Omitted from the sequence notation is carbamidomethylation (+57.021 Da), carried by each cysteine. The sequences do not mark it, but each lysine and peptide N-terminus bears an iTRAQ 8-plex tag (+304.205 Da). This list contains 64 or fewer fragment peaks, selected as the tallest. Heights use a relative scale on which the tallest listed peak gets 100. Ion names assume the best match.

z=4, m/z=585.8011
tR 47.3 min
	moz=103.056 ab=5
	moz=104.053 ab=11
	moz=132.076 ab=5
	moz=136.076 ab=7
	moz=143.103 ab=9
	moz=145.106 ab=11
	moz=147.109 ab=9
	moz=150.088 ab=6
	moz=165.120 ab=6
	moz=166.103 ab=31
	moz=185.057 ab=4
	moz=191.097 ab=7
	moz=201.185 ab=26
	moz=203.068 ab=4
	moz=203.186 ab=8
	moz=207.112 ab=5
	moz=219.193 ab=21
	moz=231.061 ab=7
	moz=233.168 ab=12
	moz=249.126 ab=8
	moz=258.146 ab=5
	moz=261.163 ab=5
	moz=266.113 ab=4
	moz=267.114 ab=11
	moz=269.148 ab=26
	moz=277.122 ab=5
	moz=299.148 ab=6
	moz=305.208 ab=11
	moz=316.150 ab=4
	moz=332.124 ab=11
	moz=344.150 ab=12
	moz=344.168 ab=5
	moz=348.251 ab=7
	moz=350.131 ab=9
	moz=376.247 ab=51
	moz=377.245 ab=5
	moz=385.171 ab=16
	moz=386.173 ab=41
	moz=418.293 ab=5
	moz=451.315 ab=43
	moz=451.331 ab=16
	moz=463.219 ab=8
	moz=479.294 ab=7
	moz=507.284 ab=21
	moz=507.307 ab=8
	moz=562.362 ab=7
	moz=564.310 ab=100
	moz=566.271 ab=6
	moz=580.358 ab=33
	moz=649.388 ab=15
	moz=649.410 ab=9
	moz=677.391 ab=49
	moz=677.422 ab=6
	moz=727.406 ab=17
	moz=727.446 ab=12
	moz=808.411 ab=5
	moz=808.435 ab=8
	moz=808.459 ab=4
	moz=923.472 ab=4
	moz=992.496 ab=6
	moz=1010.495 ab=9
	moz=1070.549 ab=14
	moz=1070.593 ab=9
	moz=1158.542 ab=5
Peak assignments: b3 564.310, b1 376.247, b4 677.391, y1 451.315, y2 580.358, b2 507.284, y6 1070.549, immonium M 104.053, N[+0.9840]SF-18 internal 332.124, b7 1010.495, N[+0.9840]SF internal 350.131, N[+0.9840]SFI internal 463.219, b5 808.435, N[+0.9840]D internal 231.061, a1 348.251, a2 479.294, b7-18 992.496, b6 923.472
Peptide: AMGIMN[+0.9840]SFIN[+0.9840]DIFEK
How sure: 0.85
Could also be: AMGIMN[+0.9840]SFINDIFEK picked at isotope +1, probability 0.10
The extra dalton could be deamidation or an isotope peak.
Mods: deamidation on N6 and deamidation on N10 | Chemical formula: C91[13C]14H166N22[15N]2O31S2 | Precursor error: -10.7 ppm | Matched intensity: 46% | Backbone bonds with an ion: 10 of 14

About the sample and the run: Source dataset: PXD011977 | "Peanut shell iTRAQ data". The biological source of the sample is Arachis hypogaea. Sample details: run type: fraction series; material: shell; extract: high-pH reversed-phase peptide fraction; itraq channels: mixed treatment conditions. Peptides were produced with trypsin as the protease. The instrument was TripleTOF 5600.